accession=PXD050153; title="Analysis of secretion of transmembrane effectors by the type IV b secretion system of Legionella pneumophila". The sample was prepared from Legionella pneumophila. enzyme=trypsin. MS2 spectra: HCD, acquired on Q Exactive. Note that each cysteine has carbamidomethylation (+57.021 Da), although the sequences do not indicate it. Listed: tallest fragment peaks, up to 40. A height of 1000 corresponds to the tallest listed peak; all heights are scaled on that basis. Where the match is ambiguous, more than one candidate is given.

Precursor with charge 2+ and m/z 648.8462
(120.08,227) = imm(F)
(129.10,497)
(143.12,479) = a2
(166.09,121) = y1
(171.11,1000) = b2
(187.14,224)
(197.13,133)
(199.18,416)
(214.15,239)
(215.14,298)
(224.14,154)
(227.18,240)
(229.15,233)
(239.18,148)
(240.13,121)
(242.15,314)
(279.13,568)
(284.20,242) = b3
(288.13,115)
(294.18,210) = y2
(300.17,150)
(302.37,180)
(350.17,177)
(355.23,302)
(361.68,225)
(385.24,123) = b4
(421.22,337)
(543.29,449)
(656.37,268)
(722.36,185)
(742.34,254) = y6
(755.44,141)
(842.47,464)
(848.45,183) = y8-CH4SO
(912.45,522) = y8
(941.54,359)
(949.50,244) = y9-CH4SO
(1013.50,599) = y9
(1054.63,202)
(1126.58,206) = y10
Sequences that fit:
#1 VALTGLTM(ox)AEKF - 99%
Modified residues: oxidation on M8; Chemical formula: C58H97N13O18S; Calculated monoisotopic mass: 1295.6795 Da; Intensity explained: 38%; Cleavages seen: 6 of 11; From protein: ATP synthase subunit beta (atpD, Q5ZRA1); Residues: 218-229; Species: Legionella pneumophila; Order not fixed by the main ion series: V1-A2, G5-L6, T7-E10